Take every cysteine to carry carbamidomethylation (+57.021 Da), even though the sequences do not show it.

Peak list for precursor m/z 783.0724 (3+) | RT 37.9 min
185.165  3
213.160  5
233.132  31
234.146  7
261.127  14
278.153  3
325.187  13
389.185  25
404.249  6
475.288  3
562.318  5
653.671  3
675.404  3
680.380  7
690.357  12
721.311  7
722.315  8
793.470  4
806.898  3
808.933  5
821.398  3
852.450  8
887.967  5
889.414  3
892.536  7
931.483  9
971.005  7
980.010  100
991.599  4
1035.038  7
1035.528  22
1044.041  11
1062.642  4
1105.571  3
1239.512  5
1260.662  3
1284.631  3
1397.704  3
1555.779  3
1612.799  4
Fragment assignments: y(2) 234.146; y(4) 404.249; y(5) 475.288; y(6) 562.318; y(7) 675.404; y(12) 1260.662; y(16)²⁺ 808.933; y(17)²⁺ 852.450; y(18)²⁺ 887.967; y(19)²⁺ 931.483; y(20)²⁺ 980.010; y(21)²⁺ 1044.041; b(2) 261.127; b(3) 389.185; y(20)-H2O²⁺ 971.005; y(21)-H2O²⁺ 1035.038; y(21)-NH3²⁺ 1035.528; b(3)-CH4SO 325.187; a(2) 233.132; int LV-CO 185.165; int LV 213.160
Likeliest peptide: M(ox)IQPSASGSLVGRENELSAGLSK
Match confidence: 0.99
Monoisotopic mass: 2346.1849 Da | Error: +4.4 ppm | Matched intensity: 77% | Backbone bonds with an ion: 12 of 22 | Measured neutral mass: 2346.195 Da

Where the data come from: Species: Homo sapiens. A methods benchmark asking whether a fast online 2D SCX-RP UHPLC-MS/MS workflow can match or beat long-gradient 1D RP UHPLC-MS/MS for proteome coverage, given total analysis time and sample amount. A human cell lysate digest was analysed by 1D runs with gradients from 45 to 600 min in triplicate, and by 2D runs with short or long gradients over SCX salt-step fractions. Experimental condition: run type: fraction series; material: cell lysate tryptic digest; method: 2D SCX-RP UHPLC-MS/MS, short gradients; fraction: SCX 50 mM salt step. The proteins were cleaved with trypsin. Peptides were fragmented with HCD.